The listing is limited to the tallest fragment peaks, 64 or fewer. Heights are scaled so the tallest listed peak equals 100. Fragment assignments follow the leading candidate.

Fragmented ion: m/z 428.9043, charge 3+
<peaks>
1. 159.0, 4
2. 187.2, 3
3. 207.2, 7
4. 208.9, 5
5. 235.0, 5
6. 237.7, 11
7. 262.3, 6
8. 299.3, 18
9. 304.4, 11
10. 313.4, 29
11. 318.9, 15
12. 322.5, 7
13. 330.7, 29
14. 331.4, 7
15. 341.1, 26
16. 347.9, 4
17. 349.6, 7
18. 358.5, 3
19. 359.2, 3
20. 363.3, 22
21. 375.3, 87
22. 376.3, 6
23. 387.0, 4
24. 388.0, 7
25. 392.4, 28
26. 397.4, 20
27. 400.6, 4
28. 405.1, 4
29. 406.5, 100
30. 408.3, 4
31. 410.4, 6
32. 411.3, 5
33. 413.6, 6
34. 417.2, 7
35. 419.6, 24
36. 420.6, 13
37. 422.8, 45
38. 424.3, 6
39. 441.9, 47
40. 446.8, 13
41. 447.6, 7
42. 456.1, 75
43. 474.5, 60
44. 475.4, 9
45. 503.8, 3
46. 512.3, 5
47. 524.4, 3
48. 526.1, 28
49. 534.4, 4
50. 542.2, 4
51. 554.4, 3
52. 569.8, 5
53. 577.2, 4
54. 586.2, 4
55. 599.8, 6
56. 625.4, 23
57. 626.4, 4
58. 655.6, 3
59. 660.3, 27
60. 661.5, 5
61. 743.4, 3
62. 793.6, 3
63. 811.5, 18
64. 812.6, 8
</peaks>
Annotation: 207.2 = a2, 237.7 = y4++, 262.3 = y2, 304.4 = b5-H2O++, 313.4 = b5++, 330.7 = y5++, 363.3 = b3, 375.3 = y3, 376.3 = y3 13C, 397.4 = b6-H2O++, 406.5 = b6++, 446.8 = b7-H2O++, 456.1 = b7++, 474.5 = y4, 475.4 = y4 13C, 526.1 = y8++, 625.4 = b5, 626.4 = b5 13C, 660.3 = y5, 661.5 = y5 13C, 811.5 = b6, 812.6 = b6 13C
Suggested sequence: SFKYVWVLDK
Estimated confidence: 99%
Alternative assignments: n/a
Mods: none | Monoisotopic mass: 1283.6914 Da | Matched intensity: 62% | Bonds covered: 6 of 9

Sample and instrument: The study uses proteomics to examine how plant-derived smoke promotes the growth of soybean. Conditions of this sample: organism: Glycine max (soybean). Protease for the digest: trypsin. The instrument in this experiment was LTQ Orbitrap. Low-resolution MS/MS; allow 0.5 m/z on fragment masses.